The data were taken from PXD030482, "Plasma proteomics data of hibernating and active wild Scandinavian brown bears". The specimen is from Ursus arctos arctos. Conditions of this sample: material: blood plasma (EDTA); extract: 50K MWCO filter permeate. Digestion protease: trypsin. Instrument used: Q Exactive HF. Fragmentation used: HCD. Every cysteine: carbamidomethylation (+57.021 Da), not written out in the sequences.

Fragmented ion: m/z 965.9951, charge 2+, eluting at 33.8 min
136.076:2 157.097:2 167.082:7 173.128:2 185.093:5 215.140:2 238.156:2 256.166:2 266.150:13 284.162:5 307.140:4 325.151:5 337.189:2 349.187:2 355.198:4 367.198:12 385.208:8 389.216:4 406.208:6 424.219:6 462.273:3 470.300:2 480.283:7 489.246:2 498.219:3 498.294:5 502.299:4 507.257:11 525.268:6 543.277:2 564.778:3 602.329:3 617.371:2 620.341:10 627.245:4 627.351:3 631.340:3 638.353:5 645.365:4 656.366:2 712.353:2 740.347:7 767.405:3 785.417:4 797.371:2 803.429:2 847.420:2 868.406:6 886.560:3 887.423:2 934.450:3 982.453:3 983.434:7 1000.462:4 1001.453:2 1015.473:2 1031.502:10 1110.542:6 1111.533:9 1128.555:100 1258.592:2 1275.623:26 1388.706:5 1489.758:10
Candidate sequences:
  SAPSVTLFPPSSEELGANK - 0.98
Mods: none
Elemental formula: C85H135N21O30
Precursor error: +3.8 ppm
Explained intensity: 69%
Bond coverage: 10 of 18
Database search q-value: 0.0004
Precursor neutral mass: 1929.976 Da
What each peak is:
m/z 157.097: internal-PS-28
m/z 167.082: internal-PS-18
m/z 185.093: internal-PS
m/z 215.140: internal-TL
m/z 266.150: internal-PSV-18
m/z 284.162: internal-PSV
m/z 325.151: b4-18
m/z 355.198: internal-APSV
m/z 385.208: internal-PSVT
m/z 389.216: y4
m/z 424.219: b5-18
m/z 498.219: internal-PPSSE
m/z 498.294: internal-PSVTL
m/z 502.299: y5
m/z 525.268: b6-18
m/z 543.277: b6
m/z 564.778: y11^2
m/z 631.340: y6
m/z 638.353: b7-18
m/z 645.365: internal-PSVTLF
m/z 656.366: b7
m/z 785.417: b8-18
m/z 803.429: b8
m/z 847.420: y8
m/z 934.450: y9
m/z 1031.502: y10
m/z 1110.542: y11-18
m/z 1111.533: y11-17
m/z 1128.555: y11
m/z 1258.592: y12-17
m/z 1275.623: y12
m/z 1388.706: y13
m/z 1489.758: y14